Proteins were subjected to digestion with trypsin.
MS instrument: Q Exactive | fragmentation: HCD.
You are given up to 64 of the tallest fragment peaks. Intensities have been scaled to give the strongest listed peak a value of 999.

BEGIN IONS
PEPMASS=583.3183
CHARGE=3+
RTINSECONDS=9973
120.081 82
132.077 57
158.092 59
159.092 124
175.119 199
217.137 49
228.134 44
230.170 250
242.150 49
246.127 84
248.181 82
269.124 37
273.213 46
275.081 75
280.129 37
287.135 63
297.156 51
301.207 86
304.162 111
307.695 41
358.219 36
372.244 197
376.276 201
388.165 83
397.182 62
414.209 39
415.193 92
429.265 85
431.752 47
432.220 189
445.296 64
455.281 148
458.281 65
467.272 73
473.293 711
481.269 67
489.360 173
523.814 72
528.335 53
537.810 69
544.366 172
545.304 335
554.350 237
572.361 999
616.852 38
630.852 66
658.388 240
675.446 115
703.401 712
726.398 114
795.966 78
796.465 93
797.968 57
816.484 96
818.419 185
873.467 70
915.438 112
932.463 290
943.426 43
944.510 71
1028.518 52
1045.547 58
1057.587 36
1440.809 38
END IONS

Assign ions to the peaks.
175.12 (y1), 304.16 (y2), 432.22 (y3), 545.30 (y4), 658.39 (y5), 818.42 (y6), 932.46 (y7), 1045.55 (y8), 301.21 (b1), 372.24 (b2), 473.29 (b3), 572.36 (b4), 703.40 (b5), 816.48 (b6), 158.09 (y1-NH3), 287.14 (y2-NH3), 414.21 (y3-H2O), 415.19 (y3-NH3), 915.44 (y7-NH3), 1028.52 (y8-NH3), 455.28 (b3-H2O), 554.35 (b4-H2O), 273.21 (a1), 445.30 (a3), 544.37 (a4), 228.13 (int(IN)), 242.15 (int(LQ)), 275.08 (int(NC[Carbamidomethyl])), 388.17 (int(INC[Carbamidomethyl])), 230.17 (intact tag)

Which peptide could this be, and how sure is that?
[TMT6plex]-AATVMINC[Carbamidomethyl]LLQER (0.99)